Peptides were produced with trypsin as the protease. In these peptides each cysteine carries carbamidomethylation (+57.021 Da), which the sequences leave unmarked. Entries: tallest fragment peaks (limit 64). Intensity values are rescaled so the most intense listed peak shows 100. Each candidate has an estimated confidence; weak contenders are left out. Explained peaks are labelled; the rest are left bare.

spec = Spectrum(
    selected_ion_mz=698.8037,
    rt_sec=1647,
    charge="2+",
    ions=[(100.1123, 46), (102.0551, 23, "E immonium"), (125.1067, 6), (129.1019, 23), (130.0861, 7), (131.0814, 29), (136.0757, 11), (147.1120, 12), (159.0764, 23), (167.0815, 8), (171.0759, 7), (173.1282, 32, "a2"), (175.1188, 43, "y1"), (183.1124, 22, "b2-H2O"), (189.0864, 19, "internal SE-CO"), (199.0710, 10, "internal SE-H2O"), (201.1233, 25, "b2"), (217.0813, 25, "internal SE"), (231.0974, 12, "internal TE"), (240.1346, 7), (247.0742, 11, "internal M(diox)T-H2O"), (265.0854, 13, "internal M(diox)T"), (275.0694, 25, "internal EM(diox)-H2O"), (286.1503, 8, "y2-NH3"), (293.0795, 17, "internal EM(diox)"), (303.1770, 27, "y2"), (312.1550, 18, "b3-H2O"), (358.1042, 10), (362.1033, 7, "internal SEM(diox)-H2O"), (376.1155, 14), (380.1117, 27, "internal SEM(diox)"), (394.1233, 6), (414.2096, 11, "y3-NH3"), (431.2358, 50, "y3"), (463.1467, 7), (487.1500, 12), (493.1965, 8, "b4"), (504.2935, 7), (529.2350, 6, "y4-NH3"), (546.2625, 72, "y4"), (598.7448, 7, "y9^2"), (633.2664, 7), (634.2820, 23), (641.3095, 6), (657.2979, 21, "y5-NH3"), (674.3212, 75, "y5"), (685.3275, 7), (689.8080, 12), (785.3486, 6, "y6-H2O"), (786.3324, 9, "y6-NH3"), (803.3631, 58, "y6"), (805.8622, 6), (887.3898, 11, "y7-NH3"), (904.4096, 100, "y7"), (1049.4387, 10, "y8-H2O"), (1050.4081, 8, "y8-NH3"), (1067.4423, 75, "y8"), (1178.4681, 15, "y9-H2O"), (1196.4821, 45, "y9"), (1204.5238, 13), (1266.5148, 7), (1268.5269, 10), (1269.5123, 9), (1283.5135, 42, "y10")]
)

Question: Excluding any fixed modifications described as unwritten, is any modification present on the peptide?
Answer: Yes, dioxidation on M4.

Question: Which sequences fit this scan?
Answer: LSEM(diox)TEQDQQR
Certainty: 90%
Alternative assignments: none close

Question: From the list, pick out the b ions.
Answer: b2 and b4.